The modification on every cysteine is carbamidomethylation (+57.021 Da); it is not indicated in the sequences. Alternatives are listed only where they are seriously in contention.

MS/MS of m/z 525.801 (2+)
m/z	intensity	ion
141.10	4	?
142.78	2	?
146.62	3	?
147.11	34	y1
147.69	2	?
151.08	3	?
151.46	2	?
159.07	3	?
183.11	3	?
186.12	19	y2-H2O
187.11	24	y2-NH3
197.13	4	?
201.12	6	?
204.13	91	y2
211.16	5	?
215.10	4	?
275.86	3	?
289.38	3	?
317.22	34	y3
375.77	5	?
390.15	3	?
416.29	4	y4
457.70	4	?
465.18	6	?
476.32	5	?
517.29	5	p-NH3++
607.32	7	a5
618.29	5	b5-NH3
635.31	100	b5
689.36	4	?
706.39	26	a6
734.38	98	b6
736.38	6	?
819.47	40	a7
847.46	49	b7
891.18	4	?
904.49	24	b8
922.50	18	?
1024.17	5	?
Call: RVYSEVLGK
Confidence: 0.99
Molecular formula: C47H79N13O14; Intensity explained: 84%; Bond coverage: 4 of 8; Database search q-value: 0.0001; Protein: N-acetyltransferase domain-containing protein (Bd2465, Q6MKD4); Organism: Bdellovibrio bacteriovorus; Precursor neutral mass: 1049.587 Da; Order not fixed by the main ion series: R1-E5

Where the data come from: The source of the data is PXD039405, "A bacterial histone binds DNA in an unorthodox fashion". Sample details: organism: Bdellovibrio bacteriovorus; material: cells; extract: whole cell extract; method: Q Exactive, HCD, 120 min gradient. Proteins were cut into peptides with trypsin. Frag. method: HCD.